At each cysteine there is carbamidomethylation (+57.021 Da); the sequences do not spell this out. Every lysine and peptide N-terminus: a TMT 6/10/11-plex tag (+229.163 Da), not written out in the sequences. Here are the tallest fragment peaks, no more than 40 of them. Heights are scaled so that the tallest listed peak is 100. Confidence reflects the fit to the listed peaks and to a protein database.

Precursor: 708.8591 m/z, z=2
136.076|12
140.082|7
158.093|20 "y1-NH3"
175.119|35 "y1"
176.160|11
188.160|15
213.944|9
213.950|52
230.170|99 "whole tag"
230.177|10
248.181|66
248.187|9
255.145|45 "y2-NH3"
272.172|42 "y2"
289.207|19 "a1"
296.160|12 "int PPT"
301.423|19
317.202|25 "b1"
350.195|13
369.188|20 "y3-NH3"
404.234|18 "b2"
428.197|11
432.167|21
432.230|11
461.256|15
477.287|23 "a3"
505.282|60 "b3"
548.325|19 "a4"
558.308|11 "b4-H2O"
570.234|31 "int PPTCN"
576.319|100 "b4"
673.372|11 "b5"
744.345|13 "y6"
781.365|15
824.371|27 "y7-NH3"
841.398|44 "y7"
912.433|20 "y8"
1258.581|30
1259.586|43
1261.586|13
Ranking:
  SSTAPPTCNPR	0.99
Modifications: only the fixed ones | Chemical formula: C55[13C]4H98N17[15N]O20S | Calculated mass: 1415.7030 Da | Explained intensity: 65% | Protein: Diacylglycerol kinase (Dgkz, A2AHK0) | Location: 75-85 | Observed mass: 1415.704 Da | Order not fixed by the main ion series: P6-N9

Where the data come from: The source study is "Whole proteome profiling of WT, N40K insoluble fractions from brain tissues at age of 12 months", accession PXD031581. The sample was prepared from Mus musculus. Sample details: run type: fraction series; material: hippocampus; time: 12 months of age; extract: RIPA-insoluble fraction (8 M urea, 2% SDS); tmt mix: wild type and N40K transgenic; fraction: 25. Proteins were cut into peptides with trypsin. The peptide ions were fragmented by HCD; the mass spectrometer was Q Exactive HF.